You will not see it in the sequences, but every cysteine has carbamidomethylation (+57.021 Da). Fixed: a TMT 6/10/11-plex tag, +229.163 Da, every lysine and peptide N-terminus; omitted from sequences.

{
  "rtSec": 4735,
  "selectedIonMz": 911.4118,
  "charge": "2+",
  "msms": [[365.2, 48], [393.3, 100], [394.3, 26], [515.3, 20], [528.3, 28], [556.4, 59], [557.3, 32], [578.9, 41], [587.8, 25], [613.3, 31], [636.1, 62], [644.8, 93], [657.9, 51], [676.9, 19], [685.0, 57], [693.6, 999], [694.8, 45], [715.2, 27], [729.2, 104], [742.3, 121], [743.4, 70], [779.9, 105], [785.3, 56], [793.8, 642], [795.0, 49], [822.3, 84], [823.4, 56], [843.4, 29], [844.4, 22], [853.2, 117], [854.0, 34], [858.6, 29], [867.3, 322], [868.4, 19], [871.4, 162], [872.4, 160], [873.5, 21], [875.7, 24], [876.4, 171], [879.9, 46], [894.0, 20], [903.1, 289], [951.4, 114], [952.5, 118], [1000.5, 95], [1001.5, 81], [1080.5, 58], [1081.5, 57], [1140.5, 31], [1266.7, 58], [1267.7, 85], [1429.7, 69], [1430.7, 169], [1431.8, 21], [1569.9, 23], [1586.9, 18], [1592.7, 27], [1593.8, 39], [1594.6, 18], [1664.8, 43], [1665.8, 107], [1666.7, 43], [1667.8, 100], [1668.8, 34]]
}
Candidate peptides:
1) YYGEEERNDAEFA [0.99]
Molecular formula: C77[13C]4H113N18[15N]O29; Monoisotopic mass: 1820.8056 Da; Error: +1.9 ppm; Intensity explained: 55%; Cleavages seen: 10 of 12; Taxon: Paratrimastix pyriformis; Cleavage: one end was not made by the enzyme
Fragment matches:
mz,ion
822.3,y7
951.4,y8 +E
1080.5,y9 +E
1266.7,y11 +GE
1429.7,y12 +Y
393.3,b1 +Y
556.4,b2 +Y
613.3,b3 +G
742.3,b4 +E
871.4,b5 +E
1000.5,b6 +E
693.6,b9²⁺ +RND
729.2,b10²⁺ +A
793.8,b11²⁺ +E
867.3,b12²⁺ +F
365.2,a1
528.3,a2
843.4,a5
394.3,b1+i
743.4,b4+i
823.4,y7+i

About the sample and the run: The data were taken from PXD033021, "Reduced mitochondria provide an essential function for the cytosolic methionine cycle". The biological material was derived from Paratrimastix pyriformis. The sample: material: cells; tmt channels: differential centrifugation subcellular fractions (LOPIT). Protease for the digest: trypsin. Instrument: Orbitrap Fusion; fragmentation: CID. Fragment m/z values are accurate only to about 0.5.